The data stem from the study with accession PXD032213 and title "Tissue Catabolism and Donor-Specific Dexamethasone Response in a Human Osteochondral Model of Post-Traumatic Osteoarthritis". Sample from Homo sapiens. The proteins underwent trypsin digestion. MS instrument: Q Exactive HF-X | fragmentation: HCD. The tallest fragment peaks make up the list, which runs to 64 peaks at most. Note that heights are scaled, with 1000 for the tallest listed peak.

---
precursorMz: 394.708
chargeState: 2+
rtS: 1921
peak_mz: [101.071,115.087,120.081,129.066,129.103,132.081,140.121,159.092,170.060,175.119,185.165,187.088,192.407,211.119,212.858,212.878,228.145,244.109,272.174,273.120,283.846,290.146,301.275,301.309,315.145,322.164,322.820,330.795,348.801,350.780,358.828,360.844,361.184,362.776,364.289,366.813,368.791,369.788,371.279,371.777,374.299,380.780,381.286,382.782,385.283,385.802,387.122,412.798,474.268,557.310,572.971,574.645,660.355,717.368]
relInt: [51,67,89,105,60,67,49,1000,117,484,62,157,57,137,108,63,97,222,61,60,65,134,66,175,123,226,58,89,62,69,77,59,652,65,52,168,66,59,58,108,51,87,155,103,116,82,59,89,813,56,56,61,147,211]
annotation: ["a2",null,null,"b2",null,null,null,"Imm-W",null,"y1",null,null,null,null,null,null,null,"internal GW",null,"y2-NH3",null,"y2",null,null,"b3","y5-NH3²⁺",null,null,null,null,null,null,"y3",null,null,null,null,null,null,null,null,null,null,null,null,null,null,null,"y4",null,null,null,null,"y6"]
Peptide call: AGWLADR - very high, 99%
Formula: C35H53N11O10
Share of listed intensity explained: 53%
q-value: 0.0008
Protein: Aggrecan core protein (ACAN, P16112)
Location: 299-305
Observed mass: 787.401 Da
Peptide ends: one end was not made by the enzyme
Order not shown by the fragments: none